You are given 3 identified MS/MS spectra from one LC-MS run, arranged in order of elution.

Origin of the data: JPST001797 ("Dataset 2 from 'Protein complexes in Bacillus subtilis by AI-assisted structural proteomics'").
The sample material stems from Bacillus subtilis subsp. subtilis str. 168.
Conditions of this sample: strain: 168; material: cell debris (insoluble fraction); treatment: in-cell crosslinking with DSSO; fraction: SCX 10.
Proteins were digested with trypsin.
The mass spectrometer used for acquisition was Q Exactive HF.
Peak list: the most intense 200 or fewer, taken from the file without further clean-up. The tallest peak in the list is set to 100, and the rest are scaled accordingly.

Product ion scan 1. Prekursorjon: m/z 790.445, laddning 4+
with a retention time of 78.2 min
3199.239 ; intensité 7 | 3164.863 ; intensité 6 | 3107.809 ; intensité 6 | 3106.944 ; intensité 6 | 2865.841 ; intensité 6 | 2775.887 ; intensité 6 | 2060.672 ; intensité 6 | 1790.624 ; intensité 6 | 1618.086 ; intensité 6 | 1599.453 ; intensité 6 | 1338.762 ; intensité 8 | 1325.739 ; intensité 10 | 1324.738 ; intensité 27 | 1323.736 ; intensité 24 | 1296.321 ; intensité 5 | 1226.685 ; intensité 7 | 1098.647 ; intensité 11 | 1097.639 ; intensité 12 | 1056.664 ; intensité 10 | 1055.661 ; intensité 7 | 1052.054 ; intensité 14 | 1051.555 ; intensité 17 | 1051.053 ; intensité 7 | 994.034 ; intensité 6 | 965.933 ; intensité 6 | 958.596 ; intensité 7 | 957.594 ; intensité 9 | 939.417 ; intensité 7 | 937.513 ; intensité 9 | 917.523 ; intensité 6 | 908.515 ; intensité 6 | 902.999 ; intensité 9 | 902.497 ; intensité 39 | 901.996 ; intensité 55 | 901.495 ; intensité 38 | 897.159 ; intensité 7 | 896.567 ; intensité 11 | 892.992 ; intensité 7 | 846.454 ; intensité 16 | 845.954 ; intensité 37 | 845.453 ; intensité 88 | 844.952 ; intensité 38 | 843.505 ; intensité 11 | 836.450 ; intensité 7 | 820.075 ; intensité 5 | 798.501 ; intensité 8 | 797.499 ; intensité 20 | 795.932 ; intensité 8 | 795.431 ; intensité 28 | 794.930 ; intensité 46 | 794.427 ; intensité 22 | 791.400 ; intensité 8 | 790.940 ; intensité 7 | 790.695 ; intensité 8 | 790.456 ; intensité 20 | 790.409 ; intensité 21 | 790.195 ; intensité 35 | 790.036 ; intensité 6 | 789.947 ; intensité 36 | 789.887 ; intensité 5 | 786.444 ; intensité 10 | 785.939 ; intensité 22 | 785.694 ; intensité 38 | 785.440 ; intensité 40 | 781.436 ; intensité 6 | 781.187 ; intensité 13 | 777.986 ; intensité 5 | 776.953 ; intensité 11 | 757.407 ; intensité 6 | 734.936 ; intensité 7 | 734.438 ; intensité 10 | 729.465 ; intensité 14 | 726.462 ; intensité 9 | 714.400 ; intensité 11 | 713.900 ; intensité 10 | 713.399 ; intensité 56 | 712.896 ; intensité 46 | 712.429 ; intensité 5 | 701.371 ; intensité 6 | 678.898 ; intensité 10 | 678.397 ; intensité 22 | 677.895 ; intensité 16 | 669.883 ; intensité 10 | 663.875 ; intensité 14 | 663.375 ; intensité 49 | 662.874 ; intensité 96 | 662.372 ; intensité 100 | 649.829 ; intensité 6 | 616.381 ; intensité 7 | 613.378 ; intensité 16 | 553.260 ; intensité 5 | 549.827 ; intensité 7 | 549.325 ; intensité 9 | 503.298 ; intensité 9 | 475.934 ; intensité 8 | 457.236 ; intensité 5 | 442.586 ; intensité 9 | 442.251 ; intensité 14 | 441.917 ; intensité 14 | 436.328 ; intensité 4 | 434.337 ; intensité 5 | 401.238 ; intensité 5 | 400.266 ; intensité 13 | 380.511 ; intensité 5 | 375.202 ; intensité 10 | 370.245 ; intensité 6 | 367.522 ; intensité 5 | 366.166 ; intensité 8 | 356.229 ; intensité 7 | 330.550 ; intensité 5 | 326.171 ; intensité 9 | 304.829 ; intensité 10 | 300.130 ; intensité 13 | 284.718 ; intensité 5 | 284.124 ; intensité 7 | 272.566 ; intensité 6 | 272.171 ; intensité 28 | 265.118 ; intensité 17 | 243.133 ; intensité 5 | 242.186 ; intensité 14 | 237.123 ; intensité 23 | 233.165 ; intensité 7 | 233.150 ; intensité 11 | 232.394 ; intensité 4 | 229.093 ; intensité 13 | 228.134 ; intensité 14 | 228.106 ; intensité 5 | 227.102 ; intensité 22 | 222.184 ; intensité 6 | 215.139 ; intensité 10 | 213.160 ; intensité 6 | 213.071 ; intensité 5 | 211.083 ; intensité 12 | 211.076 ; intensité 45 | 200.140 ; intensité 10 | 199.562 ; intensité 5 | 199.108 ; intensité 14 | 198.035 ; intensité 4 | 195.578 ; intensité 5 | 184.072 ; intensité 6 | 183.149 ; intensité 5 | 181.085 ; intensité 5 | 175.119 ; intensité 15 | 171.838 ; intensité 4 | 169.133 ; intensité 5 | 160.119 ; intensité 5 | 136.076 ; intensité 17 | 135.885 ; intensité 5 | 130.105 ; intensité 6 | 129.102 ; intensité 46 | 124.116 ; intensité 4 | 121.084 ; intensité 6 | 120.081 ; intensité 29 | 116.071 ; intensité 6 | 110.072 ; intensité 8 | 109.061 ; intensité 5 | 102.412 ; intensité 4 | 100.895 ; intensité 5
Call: LKQVFLNLVNNALTYTPEGGSVAINVKPR at M+3
P(correct): 0.95
Formula: C143H235N39O41 | Organism: Bacillus subtilis | Observed mass: 3157.751 Da (M+3 peak)
Interpreted peaks: 120.081 imm(F); 121.084 imm(F)+i; 136.076 imm(Y); 175.119 y1; 199.108 internal TP; 200.140 internal QV-CO; 213.160 internal LV; 215.139 internal LT; 227.102 internal PE; 228.106 internal PE+i; 228.134 internal QV; 229.093 internal NN; 237.123 internal TY-CO; 242.186 b2; 265.118 internal TY; 272.171 y2; 284.124 internal PEG; 300.130 internal NNA; 356.229 b6-H2O²⁺; 366.166 internal TYT; 370.245 b3; 375.202 internal QVF; 400.266 y3; 441.917 y13³⁺; 442.251 y13³⁺+i; 442.586 y13³⁺+2i; 503.298 internal KQVF; 549.325 y11²⁺; 549.827 y11²⁺+i; 613.378 y5; 616.381 b5; 662.372 y13²⁺; 662.874 y13²⁺+i; 663.375 y13²⁺+2i; 663.875 y13²⁺+3i; 677.895 b12²⁺; 678.397 b12²⁺+i; 678.898 b12²⁺+2i; 712.896 y14²⁺; 713.399 y14²⁺+i; 713.900 y14²⁺+2i; 714.400 y14²⁺+3i; 726.462 y6; 729.465 b6; 734.438 b13²⁺; 734.936 b13²⁺+i; 785.440 p-NH3⁴⁺; 785.694 p-NH3⁴⁺+i; 785.939 p-NH3⁴⁺+2i; 794.427 y15²⁺; 794.930 y15²⁺+i; 795.431 y15²⁺+2i; 795.932 y15²⁺+3i; 797.499 y7; 798.501 y7+i; 843.505 b7; 844.952 y16²⁺; 845.453 y16²⁺+i; 845.954 y16²⁺+2i; 846.454 y16²⁺+3i; 896.567 y8; 901.495 y17²⁺; 901.996 y17²⁺+i; 902.497 y17²⁺+2i; 902.999 y17²⁺+3i; 994.034 y19²⁺; 1051.053 y20²⁺; 1051.555 y20²⁺+i; 1052.054 y20²⁺+2i; 1055.661 b9; 1056.664 b9+i; 1097.639 y11; 1098.647 y11+i; 1226.685 y12; 1323.736 y13; 1324.738 y13+i; 1325.739 y13+2i

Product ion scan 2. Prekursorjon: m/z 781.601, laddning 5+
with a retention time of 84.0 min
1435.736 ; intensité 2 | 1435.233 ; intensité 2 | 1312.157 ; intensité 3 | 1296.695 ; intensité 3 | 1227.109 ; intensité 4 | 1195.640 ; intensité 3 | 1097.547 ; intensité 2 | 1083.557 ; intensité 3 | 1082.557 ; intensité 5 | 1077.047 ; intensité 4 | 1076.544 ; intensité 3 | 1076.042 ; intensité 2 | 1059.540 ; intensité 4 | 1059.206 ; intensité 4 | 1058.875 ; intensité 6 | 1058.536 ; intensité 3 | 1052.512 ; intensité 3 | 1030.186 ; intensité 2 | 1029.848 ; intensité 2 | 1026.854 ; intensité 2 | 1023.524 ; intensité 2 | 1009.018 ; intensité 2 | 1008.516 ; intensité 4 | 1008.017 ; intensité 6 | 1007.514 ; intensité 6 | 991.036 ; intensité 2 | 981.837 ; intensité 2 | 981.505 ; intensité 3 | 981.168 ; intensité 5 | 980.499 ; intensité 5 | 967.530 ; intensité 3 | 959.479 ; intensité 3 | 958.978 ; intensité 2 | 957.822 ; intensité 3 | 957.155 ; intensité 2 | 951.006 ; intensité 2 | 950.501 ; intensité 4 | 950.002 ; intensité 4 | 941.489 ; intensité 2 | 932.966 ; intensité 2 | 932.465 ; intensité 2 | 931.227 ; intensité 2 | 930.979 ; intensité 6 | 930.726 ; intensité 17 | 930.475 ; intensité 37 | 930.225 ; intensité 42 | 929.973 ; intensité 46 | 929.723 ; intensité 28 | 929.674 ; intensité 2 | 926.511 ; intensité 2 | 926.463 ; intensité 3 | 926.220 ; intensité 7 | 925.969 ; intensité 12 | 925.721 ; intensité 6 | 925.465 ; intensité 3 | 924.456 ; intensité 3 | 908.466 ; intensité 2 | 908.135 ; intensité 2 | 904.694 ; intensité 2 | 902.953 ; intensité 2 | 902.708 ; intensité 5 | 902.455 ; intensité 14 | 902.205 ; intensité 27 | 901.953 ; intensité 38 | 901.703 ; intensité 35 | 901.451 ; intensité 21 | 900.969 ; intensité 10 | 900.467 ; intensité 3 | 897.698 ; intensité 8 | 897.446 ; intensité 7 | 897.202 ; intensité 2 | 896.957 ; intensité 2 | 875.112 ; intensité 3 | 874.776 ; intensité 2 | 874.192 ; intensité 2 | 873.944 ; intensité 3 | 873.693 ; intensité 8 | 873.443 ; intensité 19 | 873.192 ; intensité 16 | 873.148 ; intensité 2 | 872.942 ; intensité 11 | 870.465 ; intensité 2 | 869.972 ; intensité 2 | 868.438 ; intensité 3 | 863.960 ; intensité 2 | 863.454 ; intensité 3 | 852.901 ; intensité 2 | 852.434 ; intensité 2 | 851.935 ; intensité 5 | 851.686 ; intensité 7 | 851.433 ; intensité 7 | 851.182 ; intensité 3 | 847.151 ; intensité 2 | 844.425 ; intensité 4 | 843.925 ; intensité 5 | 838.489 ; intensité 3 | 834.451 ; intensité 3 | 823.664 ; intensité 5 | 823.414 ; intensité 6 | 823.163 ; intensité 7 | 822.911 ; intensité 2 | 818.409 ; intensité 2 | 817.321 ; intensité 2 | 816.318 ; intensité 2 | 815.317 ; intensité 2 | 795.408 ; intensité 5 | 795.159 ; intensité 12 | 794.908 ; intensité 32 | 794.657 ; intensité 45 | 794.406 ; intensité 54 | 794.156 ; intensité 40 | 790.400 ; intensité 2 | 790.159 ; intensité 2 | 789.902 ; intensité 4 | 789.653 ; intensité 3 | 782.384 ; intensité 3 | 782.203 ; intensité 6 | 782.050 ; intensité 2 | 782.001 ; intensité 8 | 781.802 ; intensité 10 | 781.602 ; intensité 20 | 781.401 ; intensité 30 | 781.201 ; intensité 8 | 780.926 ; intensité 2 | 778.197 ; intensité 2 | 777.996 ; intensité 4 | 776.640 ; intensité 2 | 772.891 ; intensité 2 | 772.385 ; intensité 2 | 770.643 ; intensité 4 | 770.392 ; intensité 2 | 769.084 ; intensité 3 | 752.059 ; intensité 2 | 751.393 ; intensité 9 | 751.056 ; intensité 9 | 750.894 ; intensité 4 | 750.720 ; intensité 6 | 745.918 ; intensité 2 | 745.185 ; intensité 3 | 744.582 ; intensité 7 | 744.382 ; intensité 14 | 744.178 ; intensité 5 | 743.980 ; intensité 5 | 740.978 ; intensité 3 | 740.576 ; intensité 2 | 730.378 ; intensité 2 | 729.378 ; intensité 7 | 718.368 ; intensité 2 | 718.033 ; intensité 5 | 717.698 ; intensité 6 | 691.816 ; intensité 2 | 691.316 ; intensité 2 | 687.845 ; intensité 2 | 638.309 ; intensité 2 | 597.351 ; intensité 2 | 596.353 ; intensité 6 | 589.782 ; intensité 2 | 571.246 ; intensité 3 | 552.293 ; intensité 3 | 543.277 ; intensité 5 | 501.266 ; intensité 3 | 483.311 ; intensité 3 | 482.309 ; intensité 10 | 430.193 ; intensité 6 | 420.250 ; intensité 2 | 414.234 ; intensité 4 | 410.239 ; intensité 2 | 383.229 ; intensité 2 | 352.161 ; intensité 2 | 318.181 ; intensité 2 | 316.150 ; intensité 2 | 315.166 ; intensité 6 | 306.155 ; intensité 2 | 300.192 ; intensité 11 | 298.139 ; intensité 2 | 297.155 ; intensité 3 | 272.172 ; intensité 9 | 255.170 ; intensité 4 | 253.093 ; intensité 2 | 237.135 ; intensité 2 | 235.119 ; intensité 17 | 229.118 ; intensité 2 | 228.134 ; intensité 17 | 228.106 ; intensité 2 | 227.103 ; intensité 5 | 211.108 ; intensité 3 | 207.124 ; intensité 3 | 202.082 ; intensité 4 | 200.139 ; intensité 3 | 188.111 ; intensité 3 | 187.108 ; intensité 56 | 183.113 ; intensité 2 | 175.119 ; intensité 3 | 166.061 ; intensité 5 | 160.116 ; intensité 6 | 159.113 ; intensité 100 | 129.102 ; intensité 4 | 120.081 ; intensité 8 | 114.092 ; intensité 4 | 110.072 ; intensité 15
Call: SVINSIDPHAFVAVSDVHDVLGEGFTLDENKNPLPR at M+2
P(correct): 0.99
Formula: C173H269N47O56 | Organism: Bacillus subtilis | Observed mass: 3902.969 Da (M+2 peak)
Interpreted peaks: 110.072 imm(H); 120.081 imm(F); 159.113 a2; 160.116 a2+i; 175.119 y1; 187.108 b2; 188.111 b2+i; 272.172 y2; 297.155 internal INS-H2O; 298.139 internal SID-H2O; 300.192 b3; 306.155 internal PHA; 315.166 internal INS; 316.150 internal SID; 318.181 internal AFV; 352.161 internal DVH; 414.234 b4; 430.193 internal NSID; 482.309 y4; 483.311 y4+i; 501.266 b5; 552.293 internal PHAFV; 596.353 y5; 597.351 y5+i; 717.698 y19³⁺; 718.033 y19³⁺+i; 718.368 y19³⁺+2i; 729.378 b7; 730.378 b7+i; 743.980 y34⁵⁺; 744.178 y34⁵⁺+i; 744.382 y34⁵⁺+2i; 744.582 y34⁵⁺+3i; 750.720 y20³⁺; 750.894 y13²⁺; 751.056 y20³⁺+i; 751.393 y20³⁺+2i; 781.201 p⁵⁺; 781.401 p⁵⁺+i; 781.602 p⁵⁺+2i; 781.802 p⁵⁺+3i; 818.409 b16-NH3²⁺; 838.489 y7; 843.925 y15²⁺; 844.425 y15²⁺+i; 874.776 y24³⁺; 875.112 y24³⁺+i; 900.467 y16²⁺; 900.969 y16²⁺+i; 941.489 y17-NH3²⁺; 950.002 y17²⁺; 950.501 y17²⁺+i; 951.006 y17²⁺+2i; 967.530 y8; 980.499 y27³⁺; 1007.514 y18²⁺; 1008.017 y18²⁺+i; 1008.516 y18²⁺+2i; 1009.018 y18²⁺+3i; 1058.536 y29³⁺; 1058.875 y29³⁺+i; 1059.206 y29³⁺+2i; 1059.540 y29³⁺+3i; 1076.042 y19²⁺; 1076.544 y19²⁺+i; 1077.047 y19²⁺+2i; 1082.557 y9; 1083.557 y9+i; 1195.640 y10; 1296.695 y11

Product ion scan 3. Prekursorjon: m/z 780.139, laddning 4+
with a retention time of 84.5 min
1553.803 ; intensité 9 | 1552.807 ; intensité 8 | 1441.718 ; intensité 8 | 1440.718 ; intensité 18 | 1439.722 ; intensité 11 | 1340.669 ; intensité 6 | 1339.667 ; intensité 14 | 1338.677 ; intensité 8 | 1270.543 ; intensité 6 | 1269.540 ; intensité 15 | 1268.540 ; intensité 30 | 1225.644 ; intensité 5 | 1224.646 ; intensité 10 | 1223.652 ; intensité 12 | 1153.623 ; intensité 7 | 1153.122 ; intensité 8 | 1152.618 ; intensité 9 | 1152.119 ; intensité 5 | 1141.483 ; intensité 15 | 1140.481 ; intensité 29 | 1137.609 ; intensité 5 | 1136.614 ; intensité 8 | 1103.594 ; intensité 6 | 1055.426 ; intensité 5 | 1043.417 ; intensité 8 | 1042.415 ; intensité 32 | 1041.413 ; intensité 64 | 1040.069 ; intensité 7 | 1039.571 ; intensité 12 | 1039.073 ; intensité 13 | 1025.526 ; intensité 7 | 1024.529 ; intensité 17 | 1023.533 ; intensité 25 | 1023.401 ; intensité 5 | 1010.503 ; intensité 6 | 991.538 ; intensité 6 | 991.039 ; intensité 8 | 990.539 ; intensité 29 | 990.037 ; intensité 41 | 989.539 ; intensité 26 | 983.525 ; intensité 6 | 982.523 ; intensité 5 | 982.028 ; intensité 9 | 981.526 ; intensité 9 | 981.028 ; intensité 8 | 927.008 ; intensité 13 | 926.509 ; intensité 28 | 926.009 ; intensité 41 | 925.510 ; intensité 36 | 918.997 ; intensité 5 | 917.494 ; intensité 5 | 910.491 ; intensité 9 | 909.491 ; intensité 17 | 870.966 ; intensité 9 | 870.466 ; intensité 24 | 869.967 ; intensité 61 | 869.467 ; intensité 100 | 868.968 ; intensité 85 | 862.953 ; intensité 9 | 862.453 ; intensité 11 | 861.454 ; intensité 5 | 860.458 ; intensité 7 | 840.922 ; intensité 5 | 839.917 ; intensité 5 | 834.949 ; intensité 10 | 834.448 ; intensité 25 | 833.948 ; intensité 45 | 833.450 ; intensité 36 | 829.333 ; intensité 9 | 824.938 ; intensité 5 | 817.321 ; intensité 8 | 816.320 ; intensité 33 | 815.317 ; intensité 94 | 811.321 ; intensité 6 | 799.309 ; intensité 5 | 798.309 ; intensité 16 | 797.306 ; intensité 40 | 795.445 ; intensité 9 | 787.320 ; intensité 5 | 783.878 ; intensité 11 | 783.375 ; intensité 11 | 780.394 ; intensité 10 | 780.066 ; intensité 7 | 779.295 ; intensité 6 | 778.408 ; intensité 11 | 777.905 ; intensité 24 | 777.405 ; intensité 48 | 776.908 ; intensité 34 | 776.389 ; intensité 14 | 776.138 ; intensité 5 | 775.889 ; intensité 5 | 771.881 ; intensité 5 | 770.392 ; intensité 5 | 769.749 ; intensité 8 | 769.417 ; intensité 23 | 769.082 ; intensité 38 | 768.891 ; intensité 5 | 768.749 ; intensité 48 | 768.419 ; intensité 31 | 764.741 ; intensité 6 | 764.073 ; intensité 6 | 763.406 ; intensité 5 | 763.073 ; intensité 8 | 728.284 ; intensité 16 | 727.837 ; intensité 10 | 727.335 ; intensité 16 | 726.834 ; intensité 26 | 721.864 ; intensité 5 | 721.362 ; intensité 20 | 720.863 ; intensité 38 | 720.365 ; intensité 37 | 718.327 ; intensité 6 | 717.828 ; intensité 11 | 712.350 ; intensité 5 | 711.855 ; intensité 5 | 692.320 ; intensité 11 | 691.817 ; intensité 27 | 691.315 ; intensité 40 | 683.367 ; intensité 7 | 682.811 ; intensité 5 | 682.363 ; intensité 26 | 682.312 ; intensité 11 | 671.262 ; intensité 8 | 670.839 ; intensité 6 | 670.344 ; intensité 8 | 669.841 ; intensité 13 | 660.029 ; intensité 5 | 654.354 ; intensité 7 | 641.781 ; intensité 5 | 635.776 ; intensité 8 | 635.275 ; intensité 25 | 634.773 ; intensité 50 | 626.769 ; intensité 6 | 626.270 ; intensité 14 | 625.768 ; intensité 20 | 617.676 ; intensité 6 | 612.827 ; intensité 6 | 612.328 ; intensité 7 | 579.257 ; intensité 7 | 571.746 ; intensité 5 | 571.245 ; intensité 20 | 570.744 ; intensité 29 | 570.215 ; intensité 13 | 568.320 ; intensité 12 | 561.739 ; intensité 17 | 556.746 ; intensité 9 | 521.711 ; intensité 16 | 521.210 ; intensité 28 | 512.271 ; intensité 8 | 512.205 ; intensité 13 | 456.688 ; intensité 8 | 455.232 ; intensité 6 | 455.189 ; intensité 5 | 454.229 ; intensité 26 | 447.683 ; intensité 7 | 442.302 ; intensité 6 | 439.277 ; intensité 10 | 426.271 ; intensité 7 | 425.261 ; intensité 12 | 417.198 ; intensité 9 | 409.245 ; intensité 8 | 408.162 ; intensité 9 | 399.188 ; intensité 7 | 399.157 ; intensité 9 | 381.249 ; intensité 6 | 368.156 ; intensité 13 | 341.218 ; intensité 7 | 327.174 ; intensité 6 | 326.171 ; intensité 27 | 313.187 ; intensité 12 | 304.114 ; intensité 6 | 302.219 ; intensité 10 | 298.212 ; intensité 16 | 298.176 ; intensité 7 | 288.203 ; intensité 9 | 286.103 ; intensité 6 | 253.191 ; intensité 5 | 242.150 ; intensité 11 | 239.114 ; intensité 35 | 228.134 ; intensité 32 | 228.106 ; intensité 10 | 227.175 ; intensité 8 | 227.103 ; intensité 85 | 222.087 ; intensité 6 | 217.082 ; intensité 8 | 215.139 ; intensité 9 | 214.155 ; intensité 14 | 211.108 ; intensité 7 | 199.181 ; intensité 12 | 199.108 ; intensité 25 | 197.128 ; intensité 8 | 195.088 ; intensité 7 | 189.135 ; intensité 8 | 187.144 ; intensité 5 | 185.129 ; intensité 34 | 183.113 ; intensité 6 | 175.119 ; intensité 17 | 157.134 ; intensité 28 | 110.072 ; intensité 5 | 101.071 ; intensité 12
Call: THESDTGSPEVQIAILTDSINNLNE[+14.0157]HLR
P(correct): 0.85
Formula: C131H213N39O49 | Organism: Bacillus subtilis | Observed mass: 3116.527 Da
Interpreted peaks: 101.071 imm(Q); 110.072 imm(H); 157.134 internal IA-CO; 175.119 y1; 185.129 internal IA; 187.144 internal LT-CO; 197.128 internal LT-H2O; 199.108 internal PE-CO; 199.181 internal IL-CO; 214.155 internal QI-CO; 215.139 internal LT; 217.082 internal ES; 227.103 internal PE; 227.175 internal IL; 228.106 internal PE+i; 228.134 internal VQ; 239.114 b2; 242.150 internal QI; 286.103 internal SDT-H2O; 288.203 y2; 298.212 internal IAI; 304.114 internal SDT; 313.187 internal QIA; 326.171 internal PEV; 327.174 internal PEV+i; 341.218 internal VQI; 368.156 b3; 399.157 b8-H2O²⁺; 408.162 b8²⁺; 417.198 internal LTDS; 425.261 y3; 426.271 internal QIAI; 447.683 b9-H2O²⁺; 454.229 internal PEVQ; 455.189 b4; 455.232 internal PEVQ+i; 456.688 b9²⁺; 512.205 b10-H2O²⁺; 512.271 y8²⁺; 521.210 b10²⁺; 521.711 b10²⁺+i; 561.739 b11-H2O²⁺; 568.320 y4; 570.215 b5; 570.744 b11²⁺; 571.245 b11²⁺+i; 571.746 b11²⁺+2i; 612.328 y10²⁺; 612.827 y10²⁺+i; 625.768 b12-H2O²⁺; 626.270 b12-H2O²⁺+i; 626.769 b12-H2O²⁺+2i; 634.773 b12²⁺; 635.275 b12²⁺+i; 635.776 b12²⁺+2i; 660.029 y17³⁺; 669.841 y11²⁺; 670.344 y11²⁺+i; 671.262 b6; 682.312 b13-H2O²⁺; 682.363 y5; 682.811 b13-H2O²⁺+i; 683.367 y5+i; 691.315 b13²⁺; 691.817 b13²⁺+i; 692.320 b13²⁺+2i; 711.855 y12-NH3²⁺; 712.350 y12-NH3²⁺+i; 717.828 b14-H2O²⁺; 718.327 b14-H2O²⁺+i; 720.365 y12²⁺; 720.863 y12²⁺+i; 721.362 y12²⁺+2i; 721.864 y12²⁺+3i; 726.834 b14²⁺; 727.335 b14²⁺+i; 727.837 b14²⁺+2i; 728.284 b7; 768.419 y20³⁺; 768.749 y20³⁺+i; 769.082 y20³⁺+2i; 769.417 y20³⁺+3i; 775.889 p-NH3⁴⁺; 776.138 p-NH3⁴⁺+i; 776.389 p-NH3⁴⁺+2i; 776.908 y13²⁺; 777.405 y13²⁺+i; 777.905 y13²⁺+2i; 778.408 y13²⁺+3i; 783.375 b15²⁺; 783.878 b15²⁺+i; 787.320 a8; 795.445 y6; 797.306 b8-H2O; 798.309 b8-H2O+i; 799.309 b8-H2O+2i; 815.317 b8; 816.320 b8+i; 817.321 b8+2i; 824.938 y14-NH3²⁺; 833.450 y14²⁺; 833.948 y14²⁺+i; 834.448 y14²⁺+2i; 834.949 y14²⁺+3i; 839.917 b16²⁺; 860.458 y15-NH3²⁺; 868.968 y15²⁺; 869.467 y15²⁺+i; 869.967 y15²⁺+2i; 870.466 y15²⁺+3i; 909.491 y7; 910.491 y7+i; 925.510 y16²⁺; 926.009 y16²⁺+i; 926.509 y16²⁺+2i; 927.008 y16²⁺+3i; 981.028 y17-NH3²⁺; 981.526 y17-NH3²⁺+i; 982.028 y17-NH3²⁺+2i; 982.523 y17-NH3²⁺+3i; 989.539 y17²⁺; 990.037 y17²⁺+i; 990.539 y17²⁺+2i; 991.039 y17²⁺+3i; 1023.401 b10-H2O; 1023.533 y8; 1024.529 y8+i; 1025.526 y8+2i; 1039.073 y18²⁺; 1039.571 y18²⁺+i; 1040.069 y18²⁺+2i; 1041.413 b10; 1042.415 b10+i; 1043.417 b10+2i; 1103.594 y19²⁺; 1136.614 y9; 1137.609 y9+i; 1140.481 b11; 1141.483 b11+i; 1152.119 y20²⁺; 1152.618 y20²⁺+i; 1153.122 y20²⁺+2i; 1153.623 y20²⁺+3i; 1223.652 y10; 1224.646 y10+i; 1225.644 y10+2i; 1268.540 b12; 1269.540 b12+i; 1270.543 b12+2i; 1338.677 y11; 1439.722 y12; 1440.718 y12+i; 1441.718 y12+2i; 1552.807 y13; 1553.803 y13+i